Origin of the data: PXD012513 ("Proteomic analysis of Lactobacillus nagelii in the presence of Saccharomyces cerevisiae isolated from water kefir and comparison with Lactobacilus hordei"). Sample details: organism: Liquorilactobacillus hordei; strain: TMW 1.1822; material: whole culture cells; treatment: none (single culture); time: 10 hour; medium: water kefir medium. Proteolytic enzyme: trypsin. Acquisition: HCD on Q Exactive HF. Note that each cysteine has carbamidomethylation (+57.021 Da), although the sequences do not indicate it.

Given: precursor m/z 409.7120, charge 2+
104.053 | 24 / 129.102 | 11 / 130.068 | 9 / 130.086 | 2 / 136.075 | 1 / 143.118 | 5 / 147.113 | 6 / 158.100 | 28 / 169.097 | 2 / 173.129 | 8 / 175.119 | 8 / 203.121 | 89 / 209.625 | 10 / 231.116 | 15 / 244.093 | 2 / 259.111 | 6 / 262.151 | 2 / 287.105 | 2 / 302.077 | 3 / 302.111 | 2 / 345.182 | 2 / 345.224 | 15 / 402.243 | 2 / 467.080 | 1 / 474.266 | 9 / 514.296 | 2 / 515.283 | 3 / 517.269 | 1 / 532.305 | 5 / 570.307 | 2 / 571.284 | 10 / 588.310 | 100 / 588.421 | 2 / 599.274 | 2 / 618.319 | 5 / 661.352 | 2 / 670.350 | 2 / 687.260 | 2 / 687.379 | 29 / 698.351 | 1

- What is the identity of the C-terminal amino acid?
  R (arginine).

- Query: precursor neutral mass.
  Using (m/z − 1.00728) × 2, the mass is 817.409 Da.

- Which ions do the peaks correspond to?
  Imm-M: 104.053
y1: 175.119
a2: 203.121
b2: 231.116
internal-NE: 244.093
y3: 345.224
y4: 474.266
y5-NH3: 571.284
y5: 588.310
y6-NH3: 670.350
y6: 687.379

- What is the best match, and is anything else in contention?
  MVNEGIR
Reliability: confident

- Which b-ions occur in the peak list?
  b2.

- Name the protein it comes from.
  Translation initiation factor IF-3 (infC, A0A3Q8CFI5, Liquorilactobacillus nagelii), residues 1 to 7; it is shared, with other genes numbering 1.

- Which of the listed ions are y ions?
  y1, y3, y4, y5 and y6.